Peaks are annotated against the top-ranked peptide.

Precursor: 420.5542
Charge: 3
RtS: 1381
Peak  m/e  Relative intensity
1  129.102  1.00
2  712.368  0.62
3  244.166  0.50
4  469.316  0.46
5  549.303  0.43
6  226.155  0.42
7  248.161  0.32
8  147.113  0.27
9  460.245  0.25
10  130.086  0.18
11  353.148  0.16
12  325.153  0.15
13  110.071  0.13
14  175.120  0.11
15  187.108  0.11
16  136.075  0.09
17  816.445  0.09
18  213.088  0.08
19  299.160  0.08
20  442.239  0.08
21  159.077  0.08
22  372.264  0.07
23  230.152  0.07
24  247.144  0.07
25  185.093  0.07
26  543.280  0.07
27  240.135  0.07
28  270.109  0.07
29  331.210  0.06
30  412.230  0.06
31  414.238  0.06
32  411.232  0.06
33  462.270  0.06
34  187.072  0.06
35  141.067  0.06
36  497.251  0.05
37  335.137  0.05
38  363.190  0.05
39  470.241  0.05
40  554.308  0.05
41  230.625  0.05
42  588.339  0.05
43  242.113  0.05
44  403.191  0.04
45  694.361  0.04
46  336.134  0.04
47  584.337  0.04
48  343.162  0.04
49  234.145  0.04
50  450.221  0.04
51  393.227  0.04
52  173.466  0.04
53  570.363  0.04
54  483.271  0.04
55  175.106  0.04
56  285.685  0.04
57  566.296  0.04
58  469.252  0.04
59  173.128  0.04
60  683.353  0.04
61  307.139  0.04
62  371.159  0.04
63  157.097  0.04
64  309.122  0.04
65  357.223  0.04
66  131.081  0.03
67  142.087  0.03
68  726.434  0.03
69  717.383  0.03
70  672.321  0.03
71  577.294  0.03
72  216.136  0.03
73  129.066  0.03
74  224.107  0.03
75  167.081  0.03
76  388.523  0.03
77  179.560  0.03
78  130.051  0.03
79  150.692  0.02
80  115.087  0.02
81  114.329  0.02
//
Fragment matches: 147.113: y1 +K, 248.161: y2 +T, 363.190: y3 +D, 460.245: y4 +P, 230.625: y4 2+, 588.339: y5 +K, 717.383: y6 +E, 816.445: y7 +V, 566.296: y9 2+ +EK(+58.01), 129.066: b2 +AG, 543.280: b5 +EK(+58.01)V, 672.321: b6 +E, 129.102: y1-H2O, 130.086: y1-NH3, 230.152: y2-H2O
Putative peptide: AGEK(+58.01)VEKPDTK
Assignment confidence: 0.70

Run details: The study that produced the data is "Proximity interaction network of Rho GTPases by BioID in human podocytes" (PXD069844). Derived from Homo sapiens. Experimental condition: material: immortalized podocytes, streptavidin pulldown; treatment: BioID bait Cdc42; genotype: wild type. The peptides come from proteins digested with trypsin. The spectra were recorded on Orbitrap Fusion.